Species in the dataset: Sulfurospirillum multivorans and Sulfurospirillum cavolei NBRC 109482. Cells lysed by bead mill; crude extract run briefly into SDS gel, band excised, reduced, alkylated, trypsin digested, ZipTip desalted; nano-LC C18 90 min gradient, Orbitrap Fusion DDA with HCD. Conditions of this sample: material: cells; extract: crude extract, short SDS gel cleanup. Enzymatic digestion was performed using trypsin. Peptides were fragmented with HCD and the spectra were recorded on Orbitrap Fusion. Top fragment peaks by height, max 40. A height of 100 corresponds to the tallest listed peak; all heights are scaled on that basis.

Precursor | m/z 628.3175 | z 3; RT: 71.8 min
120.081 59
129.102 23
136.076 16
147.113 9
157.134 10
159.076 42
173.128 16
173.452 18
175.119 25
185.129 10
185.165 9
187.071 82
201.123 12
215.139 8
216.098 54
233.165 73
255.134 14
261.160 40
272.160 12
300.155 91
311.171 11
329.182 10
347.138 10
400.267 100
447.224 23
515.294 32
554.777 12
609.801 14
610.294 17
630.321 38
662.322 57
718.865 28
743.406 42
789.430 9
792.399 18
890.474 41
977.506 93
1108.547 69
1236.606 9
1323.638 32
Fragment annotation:
- 175.119: y1
- 400.267: y3
- 515.294: y4
- 630.321: y5
- 743.406: y6
- 890.474: y7
- 977.506: y8
- 1108.547: y9
- 554.777: y9^2
- 1236.606: y10
- 1323.638: y11
- 662.322: y11^2
- 718.865: y12^2
- 792.399: y13^2
- 187.071: b2
- 300.155: b3
- 447.224: b4
- 609.801: y10-18^2
- 610.294: y10-17^2
- 159.076: a2
- 272.160: a3
- 157.134: int. AL-28
- 173.128: int. IS-28
- 185.129: int. AL
- 201.123: int. IS
- 216.098: int. SQ
- 233.165: int. LF-28
- 261.160: int. LF
- 311.171: int. ISQ-18
- 329.182: int. ISQ
- 347.138: int. SQM
- 120.081: imm(F)
Proposed sequence: DALFISQMSFLDDPKR, confident, 99%
Modified residues: none
Theoretical neutral mass: 1881.9295 Da
Mass error: +0.6 ppm
Bonds covered: 13 of 15
Species: Sulfurospirillum multivorans
Neutral mass: 1881.931 Da
Order not shown by the fragments: D1-A2, P14-K15